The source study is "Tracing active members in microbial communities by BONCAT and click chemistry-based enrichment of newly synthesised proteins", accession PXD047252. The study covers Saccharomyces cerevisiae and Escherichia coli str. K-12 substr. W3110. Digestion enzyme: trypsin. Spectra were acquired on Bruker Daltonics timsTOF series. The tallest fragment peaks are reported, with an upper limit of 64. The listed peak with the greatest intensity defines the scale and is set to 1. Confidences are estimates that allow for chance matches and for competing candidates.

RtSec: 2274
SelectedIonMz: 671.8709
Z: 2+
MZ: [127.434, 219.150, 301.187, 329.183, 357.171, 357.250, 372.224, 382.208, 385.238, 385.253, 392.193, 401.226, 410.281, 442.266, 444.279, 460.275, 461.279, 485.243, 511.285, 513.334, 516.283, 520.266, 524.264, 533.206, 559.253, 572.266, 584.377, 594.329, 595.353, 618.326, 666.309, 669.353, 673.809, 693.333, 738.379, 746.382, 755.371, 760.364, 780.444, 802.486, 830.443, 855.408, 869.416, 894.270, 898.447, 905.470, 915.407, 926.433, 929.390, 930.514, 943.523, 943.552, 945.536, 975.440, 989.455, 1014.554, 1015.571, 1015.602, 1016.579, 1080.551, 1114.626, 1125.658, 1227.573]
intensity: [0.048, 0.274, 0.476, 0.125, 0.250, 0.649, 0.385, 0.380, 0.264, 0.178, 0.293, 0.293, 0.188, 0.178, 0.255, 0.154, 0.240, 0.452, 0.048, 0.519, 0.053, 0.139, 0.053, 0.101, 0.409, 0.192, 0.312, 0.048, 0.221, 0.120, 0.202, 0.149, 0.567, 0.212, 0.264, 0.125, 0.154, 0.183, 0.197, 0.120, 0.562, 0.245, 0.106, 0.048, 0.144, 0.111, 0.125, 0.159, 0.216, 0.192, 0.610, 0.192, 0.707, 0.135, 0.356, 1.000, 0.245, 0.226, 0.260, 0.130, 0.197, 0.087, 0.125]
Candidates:
#1 GASLALMDAGVPIK [90%]
Modifications: none
Molecular formula: C59H103N15O18S
From protein: Polyribonucleotide nucleotidyltransferase (pnp, Q8X9M3)
Protein positions: 445-458
Organism: Escherichia coli
Order not shown by the fragments: G1-L4, M7-D8, G10-V11, P12-K14
Explained peaks: 1014.554 y10 | 357.250 y3 | 943.523 y9 | 830.443 y8 | 513.334 y5 | 301.187 a4 | 382.208 b5-H2O | 584.377 y6 | 329.183 b4 | 869.416 b10-H2O